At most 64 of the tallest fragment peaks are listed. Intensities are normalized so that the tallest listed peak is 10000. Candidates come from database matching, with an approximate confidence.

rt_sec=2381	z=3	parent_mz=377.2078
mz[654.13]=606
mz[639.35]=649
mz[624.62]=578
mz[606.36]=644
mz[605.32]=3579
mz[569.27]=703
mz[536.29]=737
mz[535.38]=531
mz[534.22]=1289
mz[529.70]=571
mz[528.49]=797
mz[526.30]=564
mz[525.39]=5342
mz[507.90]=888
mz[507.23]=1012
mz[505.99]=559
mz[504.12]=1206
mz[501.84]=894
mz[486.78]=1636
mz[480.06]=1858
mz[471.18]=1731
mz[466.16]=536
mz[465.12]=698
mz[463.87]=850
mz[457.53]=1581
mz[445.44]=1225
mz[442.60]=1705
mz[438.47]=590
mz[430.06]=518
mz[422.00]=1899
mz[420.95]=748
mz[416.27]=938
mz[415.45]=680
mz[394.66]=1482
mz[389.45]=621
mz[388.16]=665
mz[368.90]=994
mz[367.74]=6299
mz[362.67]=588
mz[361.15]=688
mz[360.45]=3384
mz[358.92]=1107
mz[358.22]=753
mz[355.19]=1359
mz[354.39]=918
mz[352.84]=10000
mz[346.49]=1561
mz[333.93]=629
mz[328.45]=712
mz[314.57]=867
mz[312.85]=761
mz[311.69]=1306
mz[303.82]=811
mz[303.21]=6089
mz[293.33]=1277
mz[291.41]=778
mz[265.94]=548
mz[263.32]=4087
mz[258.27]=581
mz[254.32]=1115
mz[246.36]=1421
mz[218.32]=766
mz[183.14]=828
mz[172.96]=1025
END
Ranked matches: {"RPVGDPFDVK": "secure, 99%"}
Modified residues: none
Calculated mass: 1128.5928 Da
Mass error: +7.8 ppm
Explained intensity: 27%
Backbone bonds with an ion: 5 of 9
Species: Homo sapiens
Order not fixed by the main ion series: R1-P2, G4-D5, F7-D8, V9-K10
Peak assignments:
* 246.36 = y2
* 605.32 = y5
* 303.21 = y5(2+)
* 389.45 = y7(2+)
* 254.32 = b2
* 525.39 = b5
* 263.32 = b5(2+)
* 311.69 = b6(2+)
* 526.30 = b5 M+1
* 606.36 = y5 M+1

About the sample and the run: Source species: Homo sapiens. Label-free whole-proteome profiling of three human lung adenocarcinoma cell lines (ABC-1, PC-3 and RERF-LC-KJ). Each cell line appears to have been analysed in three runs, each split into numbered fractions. The sample: strain: ABC-1; material: cells; health: lung adenocarcinoma. The protease here was trypsin. Which instrument and fragmentation? LTQ Orbitrap and CID. MS2 resolution: low (0.5 m/z tolerance).